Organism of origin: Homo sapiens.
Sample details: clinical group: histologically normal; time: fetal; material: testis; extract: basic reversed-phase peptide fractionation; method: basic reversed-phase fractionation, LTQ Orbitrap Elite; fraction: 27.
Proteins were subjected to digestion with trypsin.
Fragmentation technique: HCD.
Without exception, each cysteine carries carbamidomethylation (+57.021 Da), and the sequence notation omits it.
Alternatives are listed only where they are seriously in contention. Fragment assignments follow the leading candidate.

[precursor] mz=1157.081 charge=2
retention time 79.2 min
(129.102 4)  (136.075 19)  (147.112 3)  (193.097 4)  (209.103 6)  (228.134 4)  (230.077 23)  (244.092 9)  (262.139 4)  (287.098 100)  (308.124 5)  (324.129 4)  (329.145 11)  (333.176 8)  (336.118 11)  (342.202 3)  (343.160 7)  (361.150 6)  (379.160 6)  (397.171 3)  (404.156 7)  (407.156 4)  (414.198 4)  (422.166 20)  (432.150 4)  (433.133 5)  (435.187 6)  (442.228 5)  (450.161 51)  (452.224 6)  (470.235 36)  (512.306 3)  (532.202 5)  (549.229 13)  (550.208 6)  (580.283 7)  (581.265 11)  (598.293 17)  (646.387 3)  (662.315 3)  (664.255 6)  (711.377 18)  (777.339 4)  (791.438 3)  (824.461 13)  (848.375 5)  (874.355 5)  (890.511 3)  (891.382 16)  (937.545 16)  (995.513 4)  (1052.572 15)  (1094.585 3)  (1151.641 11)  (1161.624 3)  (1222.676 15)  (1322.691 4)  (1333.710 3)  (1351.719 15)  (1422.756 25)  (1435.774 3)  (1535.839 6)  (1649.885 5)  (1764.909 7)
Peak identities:
147.112 → y1
262.139 → y2
333.176 → y3
470.235 → y4
598.293 → y5
711.377 → y6
824.461 → y7
937.545 → y8
1052.572 → y9
1151.641 → y10
1222.676 → y11
1351.719 → y12
1422.756 → y13
1535.839 → y14
1649.885 → y15
1764.909 → y16
230.077 → b2
287.098 → b3
450.161 → b4
549.229 → b5
664.255 → b6
891.382 → b8
129.102 → y1-H2O
452.224 → y4-H2O
580.283 → y5-H2O
581.265 → y5-NH3
1333.710 → y12-H2O
432.150 → b4-H2O
874.355 → b8-NH3
422.166 → a4
209.103 → internal HA
228.134 → internal NL
324.129 → internal HAD
329.145 → internal VDN
336.118 → internal DGY
342.202 → internal DLL
343.160 → internal DNL
414.198 → internal DNLA
435.187 → internal DGYV
442.228 → internal VDNL
136.075 → immonium Y
Best candidate: [Carbamyl]-ADGYVDNLAEAVDLLLQHADK
P(correct): 0.99
Next best: none
Mods: carbamylation on the N-terminus
Cleavages seen: 19 of 20
Source protein: Phospholysine phosphohistidine inorganic pyrophosphate phosphatase (LHPP, Q9H008)
Location: 250-270
Protein's organism: Homo sapiens
Measured neutral mass: 2312.147 Da